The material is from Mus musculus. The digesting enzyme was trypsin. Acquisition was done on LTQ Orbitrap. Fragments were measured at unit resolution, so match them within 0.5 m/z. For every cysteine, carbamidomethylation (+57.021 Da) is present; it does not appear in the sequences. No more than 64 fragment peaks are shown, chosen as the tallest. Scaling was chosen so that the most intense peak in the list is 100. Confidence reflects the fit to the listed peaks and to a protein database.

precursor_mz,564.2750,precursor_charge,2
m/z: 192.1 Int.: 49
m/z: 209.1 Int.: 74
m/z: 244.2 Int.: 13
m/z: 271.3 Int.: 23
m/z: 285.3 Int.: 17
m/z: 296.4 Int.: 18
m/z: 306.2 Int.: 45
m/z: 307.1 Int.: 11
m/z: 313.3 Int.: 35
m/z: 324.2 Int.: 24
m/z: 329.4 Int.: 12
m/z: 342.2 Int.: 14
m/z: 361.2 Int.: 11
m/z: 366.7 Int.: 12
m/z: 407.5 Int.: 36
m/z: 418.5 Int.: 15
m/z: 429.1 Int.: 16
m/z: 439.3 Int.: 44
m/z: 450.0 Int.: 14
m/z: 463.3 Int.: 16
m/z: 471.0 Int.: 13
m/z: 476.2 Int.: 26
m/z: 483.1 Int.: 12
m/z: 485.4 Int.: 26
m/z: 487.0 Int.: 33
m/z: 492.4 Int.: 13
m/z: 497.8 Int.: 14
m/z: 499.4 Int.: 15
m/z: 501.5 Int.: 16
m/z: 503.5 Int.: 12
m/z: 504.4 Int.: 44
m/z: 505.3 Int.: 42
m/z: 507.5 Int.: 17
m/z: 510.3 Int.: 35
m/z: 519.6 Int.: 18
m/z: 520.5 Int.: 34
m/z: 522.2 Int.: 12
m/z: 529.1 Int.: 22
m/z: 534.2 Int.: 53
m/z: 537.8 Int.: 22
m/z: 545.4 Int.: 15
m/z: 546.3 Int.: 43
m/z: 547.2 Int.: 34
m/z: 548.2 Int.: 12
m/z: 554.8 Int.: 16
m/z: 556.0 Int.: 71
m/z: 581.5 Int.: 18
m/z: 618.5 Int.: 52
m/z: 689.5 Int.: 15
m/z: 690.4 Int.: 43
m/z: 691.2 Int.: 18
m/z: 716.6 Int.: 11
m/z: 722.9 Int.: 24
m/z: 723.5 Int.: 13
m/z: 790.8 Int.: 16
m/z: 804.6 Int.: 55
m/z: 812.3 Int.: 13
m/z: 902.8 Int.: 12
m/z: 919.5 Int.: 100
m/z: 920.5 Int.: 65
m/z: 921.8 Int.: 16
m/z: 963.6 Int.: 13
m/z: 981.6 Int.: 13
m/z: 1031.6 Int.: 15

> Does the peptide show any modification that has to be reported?
No, nothing to report.

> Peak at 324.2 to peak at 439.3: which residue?
Between the peaks lies a gap of 115.1, matching aspartate (D), for which the residue mass is 115.0.

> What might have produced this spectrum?
AHDDAVRSEK 99%

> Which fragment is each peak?
| m/z | ion |
|---|---|
| 618.5 | y5+ |
| 689.5 | y6+ |
| 804.6 | y7+ |
| 919.5 | y8+ |
| 529.1 | y9++ |
| 209.1 | b2+ |
| 324.2 | b3+ |
| 439.3 | b4+ |
| 510.3 | b5+ |
| 981.6 | b9+ |
| 306.2 | b3-H2O+ |
| 920.5 | y8+ 13C |

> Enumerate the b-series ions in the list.
b2, b3, b4, b5 and b9.